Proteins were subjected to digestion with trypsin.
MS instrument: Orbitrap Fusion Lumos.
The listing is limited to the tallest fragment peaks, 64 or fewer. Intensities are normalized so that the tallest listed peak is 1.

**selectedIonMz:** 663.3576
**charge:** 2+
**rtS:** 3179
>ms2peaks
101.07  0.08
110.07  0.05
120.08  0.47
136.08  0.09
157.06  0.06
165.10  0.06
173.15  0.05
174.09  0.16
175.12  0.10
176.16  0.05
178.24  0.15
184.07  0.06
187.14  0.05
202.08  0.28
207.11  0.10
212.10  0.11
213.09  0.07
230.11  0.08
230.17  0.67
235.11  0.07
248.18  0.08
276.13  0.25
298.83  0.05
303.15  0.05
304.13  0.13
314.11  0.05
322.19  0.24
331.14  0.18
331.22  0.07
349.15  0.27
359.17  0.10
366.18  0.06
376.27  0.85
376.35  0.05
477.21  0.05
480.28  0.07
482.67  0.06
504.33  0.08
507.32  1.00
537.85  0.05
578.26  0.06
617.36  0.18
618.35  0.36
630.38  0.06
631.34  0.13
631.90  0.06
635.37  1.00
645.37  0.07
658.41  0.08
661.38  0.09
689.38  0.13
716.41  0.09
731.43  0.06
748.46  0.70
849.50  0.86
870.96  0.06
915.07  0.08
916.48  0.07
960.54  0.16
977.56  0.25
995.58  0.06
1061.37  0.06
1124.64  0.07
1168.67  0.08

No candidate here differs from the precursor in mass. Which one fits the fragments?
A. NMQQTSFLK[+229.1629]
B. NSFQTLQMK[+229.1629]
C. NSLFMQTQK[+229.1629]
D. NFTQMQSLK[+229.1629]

Option B.

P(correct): 99%
Ion assignments: y2 at 507.32, y3 at 635.37, y5 at 849.50, y1 at 376.27, y4 at 748.46, cleaved tag at 230.17, Imm-F at 120.08, y3-NH3 at 618.35, b2 at 202.08, b3 at 349.15, y6 at 977.56, int(FQ) at 276.13, b3-H2O at 331.14, y3-H2O at 617.36, a2 at 174.09, y6-NH3 at 960.54, int(QT-H2O) at 212.10, int(SF-CO) at 207.11, Imm-Q at 101.07, int(QT) at 230.11, y7 at 1124.64, int(SF) at 235.11, y6-H2O^2 at 480.28, y4-NH3 at 731.43, b5 at 578.26, b2-H2O at 184.07, b4 at 477.21